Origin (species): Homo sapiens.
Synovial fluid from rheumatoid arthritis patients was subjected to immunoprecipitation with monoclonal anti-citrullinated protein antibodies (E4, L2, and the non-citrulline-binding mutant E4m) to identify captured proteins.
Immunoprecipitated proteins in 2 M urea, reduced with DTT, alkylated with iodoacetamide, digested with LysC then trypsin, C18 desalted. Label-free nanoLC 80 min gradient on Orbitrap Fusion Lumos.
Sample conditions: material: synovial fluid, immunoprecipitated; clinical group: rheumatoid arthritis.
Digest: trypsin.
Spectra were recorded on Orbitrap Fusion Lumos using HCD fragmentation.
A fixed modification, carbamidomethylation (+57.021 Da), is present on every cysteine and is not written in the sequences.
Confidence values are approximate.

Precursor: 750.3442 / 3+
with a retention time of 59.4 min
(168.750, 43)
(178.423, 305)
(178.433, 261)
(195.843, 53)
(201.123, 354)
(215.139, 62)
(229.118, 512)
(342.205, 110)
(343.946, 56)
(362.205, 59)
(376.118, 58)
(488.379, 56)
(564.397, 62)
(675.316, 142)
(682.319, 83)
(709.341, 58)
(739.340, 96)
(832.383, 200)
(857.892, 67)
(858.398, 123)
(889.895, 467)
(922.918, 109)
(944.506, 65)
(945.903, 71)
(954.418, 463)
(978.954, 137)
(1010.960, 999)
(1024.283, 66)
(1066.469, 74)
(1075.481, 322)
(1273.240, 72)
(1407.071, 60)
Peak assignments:
201.123 a2
229.118 b2
342.205 b3
675.316 y5
682.319 y12^2
739.340 y13^2
832.383 y14^2
857.892 y15-CH4SO^2
858.398 y15-CH4SO^2 iso1
889.895 y15^2
945.903 y16-NH3^2
954.418 y16^2
978.954 y17-CH4SO^2
1010.960 y17^2
1066.469 y18-H2O^2
1075.481 y18^2
Likeliest peptide: VELEDWNGRTSTADYAM[Oxidation]FK (prob. 0.90)
Calculated monoisotopic mass: 2248.0106 Da
Mass error: +0.1 ppm
Bond coverage: 8 of 18
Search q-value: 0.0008
Source protein: Fibrinogen gamma chain (FGG, P02679)
Taxon: Homo sapiens
Neutral mass: 2248.011 Da
Order taken from the database: G8-D14, Y15-K19